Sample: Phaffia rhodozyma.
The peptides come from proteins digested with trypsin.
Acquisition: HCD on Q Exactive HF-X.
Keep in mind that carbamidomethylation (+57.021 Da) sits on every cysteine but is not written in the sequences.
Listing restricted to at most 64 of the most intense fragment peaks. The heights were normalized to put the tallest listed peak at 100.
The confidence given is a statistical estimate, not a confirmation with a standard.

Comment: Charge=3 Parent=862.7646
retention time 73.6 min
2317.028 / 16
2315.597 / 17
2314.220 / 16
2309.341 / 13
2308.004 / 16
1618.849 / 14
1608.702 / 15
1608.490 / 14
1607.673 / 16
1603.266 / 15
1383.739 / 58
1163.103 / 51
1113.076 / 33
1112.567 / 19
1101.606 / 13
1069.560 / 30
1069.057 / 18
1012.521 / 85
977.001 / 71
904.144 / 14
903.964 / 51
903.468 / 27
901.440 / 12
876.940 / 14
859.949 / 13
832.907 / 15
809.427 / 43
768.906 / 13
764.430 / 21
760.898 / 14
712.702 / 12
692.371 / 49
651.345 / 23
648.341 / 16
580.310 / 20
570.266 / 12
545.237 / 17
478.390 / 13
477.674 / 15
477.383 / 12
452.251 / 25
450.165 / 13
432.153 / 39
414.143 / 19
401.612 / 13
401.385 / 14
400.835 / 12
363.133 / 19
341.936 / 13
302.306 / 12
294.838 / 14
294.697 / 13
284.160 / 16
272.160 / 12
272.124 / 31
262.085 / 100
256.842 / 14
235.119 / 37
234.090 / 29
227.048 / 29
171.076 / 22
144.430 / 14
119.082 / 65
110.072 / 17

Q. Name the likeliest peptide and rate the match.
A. TCTSLAFSTPHPGQSHLLAQGFTK (confident)

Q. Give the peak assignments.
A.
m/z 262.085: b2
m/z 1012.521: y19++
m/z 977.001: y18++
m/z 1383.739: y13
m/z 1163.103: y22++
m/z 903.964: y17++ 13C
m/z 692.371: y13++
m/z 809.427: y15++
m/z 432.153: b4-H2O
m/z 235.119: int. PH
m/z 1069.560: y20++ 13C
m/z 234.090: a2
m/z 903.468: y17++
m/z 452.251: y4
m/z 651.345: y6
m/z 764.430: y7
m/z 580.310: y5
m/z 363.133: b3
m/z 1069.057: y20++
m/z 545.237: b5-H2O
m/z 110.072: imm. H
m/z 760.898: y14++
m/z 450.165: b4
m/z 1101.606: y10
m/z 859.949: y16++
m/z 272.160: int. SLA

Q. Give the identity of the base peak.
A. The identity of the m/z 262.085 peak is b2: the first 2 residues (TC), charge 1+.

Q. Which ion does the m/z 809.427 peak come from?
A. That peak, m/z 809.427, is y15++: the last 15 residues (PHPGQSHLLAQGFTK), charge 2+.